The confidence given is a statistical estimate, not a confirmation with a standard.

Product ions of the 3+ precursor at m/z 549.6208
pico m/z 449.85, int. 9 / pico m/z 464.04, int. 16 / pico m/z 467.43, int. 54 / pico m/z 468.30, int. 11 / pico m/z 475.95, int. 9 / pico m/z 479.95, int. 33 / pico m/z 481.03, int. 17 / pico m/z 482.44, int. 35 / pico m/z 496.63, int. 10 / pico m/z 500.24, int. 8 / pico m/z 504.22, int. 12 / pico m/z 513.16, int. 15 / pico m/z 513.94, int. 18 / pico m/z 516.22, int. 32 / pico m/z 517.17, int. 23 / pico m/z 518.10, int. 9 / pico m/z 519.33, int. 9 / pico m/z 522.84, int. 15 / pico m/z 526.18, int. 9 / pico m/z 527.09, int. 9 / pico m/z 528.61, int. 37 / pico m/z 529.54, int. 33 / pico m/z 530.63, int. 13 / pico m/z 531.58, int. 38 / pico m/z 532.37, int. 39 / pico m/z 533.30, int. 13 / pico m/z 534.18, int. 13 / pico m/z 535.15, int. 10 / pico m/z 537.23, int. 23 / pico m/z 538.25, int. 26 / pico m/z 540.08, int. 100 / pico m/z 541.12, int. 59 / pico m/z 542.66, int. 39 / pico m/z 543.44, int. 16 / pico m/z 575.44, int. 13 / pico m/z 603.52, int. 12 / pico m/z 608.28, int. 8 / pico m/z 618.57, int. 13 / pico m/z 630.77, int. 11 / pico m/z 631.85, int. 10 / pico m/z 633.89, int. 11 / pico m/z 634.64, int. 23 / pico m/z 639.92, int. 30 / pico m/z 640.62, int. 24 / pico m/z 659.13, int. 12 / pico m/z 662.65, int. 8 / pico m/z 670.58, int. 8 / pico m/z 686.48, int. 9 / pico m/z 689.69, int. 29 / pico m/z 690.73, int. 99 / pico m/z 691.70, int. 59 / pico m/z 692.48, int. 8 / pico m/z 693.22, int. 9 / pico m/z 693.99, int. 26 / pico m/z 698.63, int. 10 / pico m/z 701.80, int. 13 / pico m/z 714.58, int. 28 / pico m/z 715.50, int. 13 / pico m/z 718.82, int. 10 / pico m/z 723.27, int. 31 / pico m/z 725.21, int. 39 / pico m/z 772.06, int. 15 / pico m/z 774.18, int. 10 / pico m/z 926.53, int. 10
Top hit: TPAVETDPM(+15.99)AVFKPK
Estimated confidence: 0.99
Chemical formula: C74H119N17O23S
Calculated mass: 1645.8385 Da
Cleavages seen: 7 of 14
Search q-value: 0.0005
Protein: Ribophorin II (SELMODRAFT_86944, D8R8D8)
Position in protein: 46-60
Ions assigned:
pico m/z 449.85, int. 9 [?] / pico m/z 464.04, int. 16 [?] / pico m/z 467.43, int. 54 [y8^2+] / pico m/z 468.30, int. 11 [?] / pico m/z 475.95, int. 9 [?] / pico m/z 479.95, int. 33 [b9^2+] / pico m/z 481.03, int. 17 [?] / pico m/z 482.44, int. 35 [?] / pico m/z 496.63, int. 10 [?] / pico m/z 500.24, int. 8 [?] / pico m/z 504.22, int. 12 [?] / pico m/z 513.16, int. 15 [?] / pico m/z 513.94, int. 18 [?] / pico m/z 516.22, int. 32 [?] / pico m/z 517.17, int. 23 [?] / pico m/z 518.10, int. 9 [?] / pico m/z 519.33, int. 9 [y4] / pico m/z 522.84, int. 15 [?] / pico m/z 526.18, int. 9 [?] / pico m/z 527.09, int. 9 [?] / pico m/z 528.61, int. 37 [?] / pico m/z 529.54, int. 33 [?] / pico m/z 530.63, int. 13 [?] / pico m/z 531.58, int. 38 [?] / pico m/z 532.37, int. 39 [?] / pico m/z 533.30, int. 13 [?] / pico m/z 534.18, int. 13 [?] / pico m/z 535.15, int. 10 [?] / pico m/z 537.23, int. 23 [?] / pico m/z 538.25, int. 26 [?] / pico m/z 540.08, int. 100 [?] / pico m/z 541.12, int. 59 [?] / pico m/z 542.66, int. 39 [?] / pico m/z 543.44, int. 16 [?] / pico m/z 575.44, int. 13 [y10^2+] / pico m/z 603.52, int. 12 [?] / pico m/z 608.28, int. 8 [?] / pico m/z 618.57, int. 13 [y5] / pico m/z 630.77, int. 11 [?] / pico m/z 631.85, int. 10 [?] / pico m/z 633.89, int. 11 [?] / pico m/z 634.64, int. 23 [?] / pico m/z 639.92, int. 30 [y11^2+] / pico m/z 640.62, int. 24 [?] / pico m/z 659.13, int. 12 [?] / pico m/z 662.65, int. 8 [?] / pico m/z 670.58, int. 8 [?] / pico m/z 686.48, int. 9 [?] / pico m/z 689.69, int. 29 [?] / pico m/z 690.73, int. 99 [?] / pico m/z 691.70, int. 59 [?] / pico m/z 692.48, int. 8 [?] / pico m/z 693.22, int. 9 [?] / pico m/z 693.99, int. 26 [?] / pico m/z 698.63, int. 10 [?] / pico m/z 701.80, int. 13 [?] / pico m/z 714.58, int. 28 [?] / pico m/z 715.50, int. 13 [?] / pico m/z 718.82, int. 10 [?] / pico m/z 723.27, int. 31 [?] / pico m/z 725.21, int. 39 [y13^2+] / pico m/z 772.06, int. 15 [?] / pico m/z 774.18, int. 10 [?] / pico m/z 926.53, int. 10 [?]

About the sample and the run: The origin of the sample is Selaginella moellendorffii. enzyme=trypsin. Acquisition was done on Orbitrap Fusion Lumos. Fragment m/z values are accurate only to about 0.5.